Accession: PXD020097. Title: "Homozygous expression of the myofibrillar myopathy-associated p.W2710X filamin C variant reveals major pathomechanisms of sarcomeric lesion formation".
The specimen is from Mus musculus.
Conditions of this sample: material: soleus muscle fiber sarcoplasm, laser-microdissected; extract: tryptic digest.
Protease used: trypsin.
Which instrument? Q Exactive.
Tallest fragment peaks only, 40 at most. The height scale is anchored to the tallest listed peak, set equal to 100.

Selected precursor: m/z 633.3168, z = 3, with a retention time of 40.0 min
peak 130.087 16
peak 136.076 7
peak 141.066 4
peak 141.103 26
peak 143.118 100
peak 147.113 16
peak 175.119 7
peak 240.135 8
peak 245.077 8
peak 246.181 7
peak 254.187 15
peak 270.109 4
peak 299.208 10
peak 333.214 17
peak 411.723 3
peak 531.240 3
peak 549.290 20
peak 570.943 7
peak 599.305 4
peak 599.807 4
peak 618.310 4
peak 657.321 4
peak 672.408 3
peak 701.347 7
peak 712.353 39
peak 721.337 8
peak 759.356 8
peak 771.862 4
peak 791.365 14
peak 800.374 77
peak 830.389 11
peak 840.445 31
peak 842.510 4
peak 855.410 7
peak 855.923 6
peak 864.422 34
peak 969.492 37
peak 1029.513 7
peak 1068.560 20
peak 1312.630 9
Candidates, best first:
* [Carbamidomethyl]-LKGTEDEVEKYSESVK - 85%
* none of these - 15%
Modified residues: carbamidomethylation on the N-terminus; Molecular formula: C81H132N20O32; Precursor error: -1.6 ppm; Share of listed intensity explained: 86%; Protein: Tropomyosin beta chain (Tpm2, P58774); Position in protein: 50-65; Taxon: Mus musculus; Neutral mass: 1896.929 Da; Order taken from the database: S12-E13
Fragment annotation:
- 147.113: y1
- 246.181: y2
- 333.214: y3
- 549.290: y5
- 712.353: y6
- 840.445: y7
- 969.492: y8
- 1068.560: y9
- 599.305: y10 2+
- 1312.630: y11
- 721.337: y12 2+
- 771.862: y13 2+
- 800.374: y14 2+
- 864.422: y15 2+
- 299.208: b2
- 701.347: b6
- 830.389: b7
- 130.087: y1-NH3
- 411.723: y7-H2O 2+
- 791.365: y14-H2O 2+
- 855.410: y15-H2O 2+
- 141.103: b2-H2O 2+
- 143.118: a1
- 245.077: internal ED
- 136.076: immonium Y
- 599.807: y10 2+ isotope